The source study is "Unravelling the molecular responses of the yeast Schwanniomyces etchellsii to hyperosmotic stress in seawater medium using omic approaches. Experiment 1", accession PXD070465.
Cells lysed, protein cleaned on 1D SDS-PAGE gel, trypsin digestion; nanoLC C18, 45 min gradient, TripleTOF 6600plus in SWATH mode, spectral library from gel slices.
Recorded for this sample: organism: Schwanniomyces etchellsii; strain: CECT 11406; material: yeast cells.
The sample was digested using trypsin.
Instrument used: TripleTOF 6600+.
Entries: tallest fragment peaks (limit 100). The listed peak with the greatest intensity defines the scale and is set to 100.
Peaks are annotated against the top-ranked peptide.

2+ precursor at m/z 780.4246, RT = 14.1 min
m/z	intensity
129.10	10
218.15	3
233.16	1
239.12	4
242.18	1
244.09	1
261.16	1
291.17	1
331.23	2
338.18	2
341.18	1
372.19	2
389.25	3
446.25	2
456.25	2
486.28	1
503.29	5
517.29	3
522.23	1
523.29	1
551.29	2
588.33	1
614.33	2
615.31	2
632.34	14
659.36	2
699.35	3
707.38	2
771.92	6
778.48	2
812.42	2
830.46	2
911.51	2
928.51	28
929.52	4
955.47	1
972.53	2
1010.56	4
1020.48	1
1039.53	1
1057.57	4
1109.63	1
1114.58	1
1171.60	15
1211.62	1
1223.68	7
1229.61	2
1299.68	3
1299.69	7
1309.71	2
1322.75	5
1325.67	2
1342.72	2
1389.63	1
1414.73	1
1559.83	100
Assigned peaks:
- 1559.83: precursor
- 928.51: y10
- 1171.60: y12
- 632.34: b5
- 129.10: y1-H2O
- 1299.69: y13
- 771.92: precursor-NH3^2+
- 503.29: b4
- 1057.57: y11
- 218.15: y2
- 389.25: b3
- 517.29: y5
- 331.23: y3
- 446.25: y4
- 615.31: b12^2+
- 707.38: b14^2+
- 1325.67: b13-NH3
- 1229.61: b12
- 372.19: KNE internal
- 456.25: y10-NH3^2+
- 614.33: b5-H2O
- 659.36: y7
- 812.42: b7-H2O
- 1342.72: b13
- 972.53: b9
- 233.16: a2
- 261.16: b2
- 341.18: PTAA internal
- 486.28: b4-NH3
- 588.33: y6
- 1039.53: y11-H2O
- 1114.58: b11
- 1211.62: b12-H2O
Peptide matches:
* FLKNEPTAAAADIAK (99%)
Modifications: none | Share of listed intensity explained: 81% | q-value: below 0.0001 | Observed mass: 1558.835 Da
Probably co-isolated: THVNVVVIGHVDSGK, charge 2, m/z 780.92; its peaks: b2 239.12, b5 551.29, y10 1010.56, y11 1109.63, y12 1223.68, y13 1322.75, b14 1414.73